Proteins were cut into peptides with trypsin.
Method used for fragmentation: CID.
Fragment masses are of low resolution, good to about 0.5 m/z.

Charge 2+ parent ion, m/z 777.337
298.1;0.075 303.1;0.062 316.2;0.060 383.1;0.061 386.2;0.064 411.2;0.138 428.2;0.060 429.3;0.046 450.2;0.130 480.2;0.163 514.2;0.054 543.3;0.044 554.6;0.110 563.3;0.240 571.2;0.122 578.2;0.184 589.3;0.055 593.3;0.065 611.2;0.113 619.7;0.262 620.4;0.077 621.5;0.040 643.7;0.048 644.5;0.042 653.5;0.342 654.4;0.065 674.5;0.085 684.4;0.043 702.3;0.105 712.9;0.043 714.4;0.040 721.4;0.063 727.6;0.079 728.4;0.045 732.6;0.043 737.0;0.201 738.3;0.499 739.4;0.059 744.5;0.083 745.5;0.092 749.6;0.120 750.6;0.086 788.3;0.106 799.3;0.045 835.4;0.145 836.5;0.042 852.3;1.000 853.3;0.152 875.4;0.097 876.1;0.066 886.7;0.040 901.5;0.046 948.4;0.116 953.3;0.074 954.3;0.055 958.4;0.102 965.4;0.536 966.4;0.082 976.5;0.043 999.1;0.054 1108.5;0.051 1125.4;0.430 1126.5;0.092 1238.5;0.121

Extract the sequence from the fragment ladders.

Precursor: m/z 777.337; charge: 2+; neutral mass: 1552.659 Da.

y series, read from the C-terminus, beginning at water plus a proton (19.018):
y2 303.1: +284.1 = a gap consistent with F + H, or H + M(+15.99), or K/Q + R
y3 450.2: +147.1 = a mass that would fit F, or M(+15.99)
y4 578.2: +128.0 = K/Q
y5 738.3: +160.1 = C(+57.02)
y6 852.3: +114.0 = N
y7 965.4: +113.1 = L/I
y8 1125.4: +160.0 = C(+57.02)
y9 1238.5: +113.1 = L/I
Going from the last y ion to the whole peptide (MH+): 315.2 = a gap consistent with E + W

Series: b; read from: N-terminus; start: a proton (1.007):
b2 316.2: +315.2 = a gap consistent with E + W
b4 589.3: +273.1 = a gap consistent with C(+57.02) + L/I, or S + W
b5 702.3: +113.0 = L/I
b7 976.5: +274.2 = a gap consistent with C(+57.02) + N, or H + H

Putting the steps together: [315.2 Da]LC[Carbamidomethyl]LNC[Carbamidomethyl](K/Q)[147.1 Da][284.1 Da]. This is not a full sequence. L is written for L/I.

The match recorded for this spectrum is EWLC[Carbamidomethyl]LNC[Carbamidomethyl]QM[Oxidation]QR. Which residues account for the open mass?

Gap 315.2 -> EW (315.122)
Gap 147.1 -> M[Oxidation] (147.035)
Gap 284.1 -> QR (284.160)
Total: 1552.658 Da calculated, 1552.659 Da from the precursor.

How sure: 99%
Assignments:
852.3 → y6
965.4 → y7
738.3 → y5
1125.4 → y8
619.7 → y9^2
563.3 → y8^2
578.2 → y4
853.3 → y6 M+1
835.4 → y6-NH3
411.2 → b3-H2O
450.2 → y3
571.2 → b4-H2O
1238.5 → y9
948.4 → y7-NH3 or a7
788.3 → a6
702.3 → b5
958.4 → b7-H2O
1126.5 → y8 M+1
966.4 → y7 M+1
298.1 → b2-H2O
303.1 → y2
316.2 → b2
739.4 → y5 M+1
589.3 → b4
799.3 → b6-NH3
976.5 → b7
712.9 → y10^2
684.4 → b5-H2O
836.5 → y6-NH3 M+1